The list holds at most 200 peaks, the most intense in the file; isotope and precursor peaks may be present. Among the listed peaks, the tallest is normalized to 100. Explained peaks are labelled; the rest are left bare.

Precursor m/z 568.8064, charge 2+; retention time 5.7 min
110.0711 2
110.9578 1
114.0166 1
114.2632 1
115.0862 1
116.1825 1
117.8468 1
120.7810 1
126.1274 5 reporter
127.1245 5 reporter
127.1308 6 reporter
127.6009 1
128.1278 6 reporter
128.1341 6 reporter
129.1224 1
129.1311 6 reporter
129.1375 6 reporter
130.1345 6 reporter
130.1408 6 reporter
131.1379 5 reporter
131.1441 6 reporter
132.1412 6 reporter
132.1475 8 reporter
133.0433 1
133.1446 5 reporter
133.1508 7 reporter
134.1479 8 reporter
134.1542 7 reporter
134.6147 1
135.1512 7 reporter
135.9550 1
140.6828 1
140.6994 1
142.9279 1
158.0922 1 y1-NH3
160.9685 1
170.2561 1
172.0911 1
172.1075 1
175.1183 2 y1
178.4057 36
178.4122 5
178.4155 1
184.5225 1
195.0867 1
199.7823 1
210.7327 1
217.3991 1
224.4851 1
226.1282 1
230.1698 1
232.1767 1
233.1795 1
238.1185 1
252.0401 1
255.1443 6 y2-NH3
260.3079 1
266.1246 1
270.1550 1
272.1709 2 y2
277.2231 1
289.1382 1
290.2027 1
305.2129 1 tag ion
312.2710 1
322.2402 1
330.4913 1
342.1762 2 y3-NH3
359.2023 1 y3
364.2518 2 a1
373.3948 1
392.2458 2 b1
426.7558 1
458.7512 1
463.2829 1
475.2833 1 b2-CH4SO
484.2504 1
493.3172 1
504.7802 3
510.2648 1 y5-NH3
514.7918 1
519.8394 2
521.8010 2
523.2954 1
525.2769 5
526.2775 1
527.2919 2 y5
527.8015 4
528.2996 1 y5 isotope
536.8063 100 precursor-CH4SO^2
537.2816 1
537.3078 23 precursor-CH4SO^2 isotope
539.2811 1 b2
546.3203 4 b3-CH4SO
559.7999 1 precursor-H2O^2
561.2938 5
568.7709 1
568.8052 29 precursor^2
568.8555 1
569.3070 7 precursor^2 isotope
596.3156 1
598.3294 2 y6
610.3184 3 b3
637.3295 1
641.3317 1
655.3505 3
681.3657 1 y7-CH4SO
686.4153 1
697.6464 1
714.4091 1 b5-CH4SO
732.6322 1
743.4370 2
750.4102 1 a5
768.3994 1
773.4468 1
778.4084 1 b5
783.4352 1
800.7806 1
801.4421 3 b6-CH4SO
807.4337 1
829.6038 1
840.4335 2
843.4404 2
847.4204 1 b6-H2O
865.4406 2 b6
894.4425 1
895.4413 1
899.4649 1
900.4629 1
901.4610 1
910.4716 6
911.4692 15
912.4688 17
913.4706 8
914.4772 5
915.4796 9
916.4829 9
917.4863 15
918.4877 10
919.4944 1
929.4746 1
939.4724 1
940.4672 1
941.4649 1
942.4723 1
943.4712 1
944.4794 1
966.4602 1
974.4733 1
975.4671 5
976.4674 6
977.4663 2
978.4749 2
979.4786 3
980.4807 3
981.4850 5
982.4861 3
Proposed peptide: (tmtpro)-SM(ox)APASPR - likely, 80%; other - long shot, 20%

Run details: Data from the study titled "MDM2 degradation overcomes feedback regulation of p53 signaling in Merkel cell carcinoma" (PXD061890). Origin (species): Homo sapiens. Enzymatic digestion was performed using trypsin. Recorded with HCD fragmentation (instrument: Orbitrap Fusion Lumos).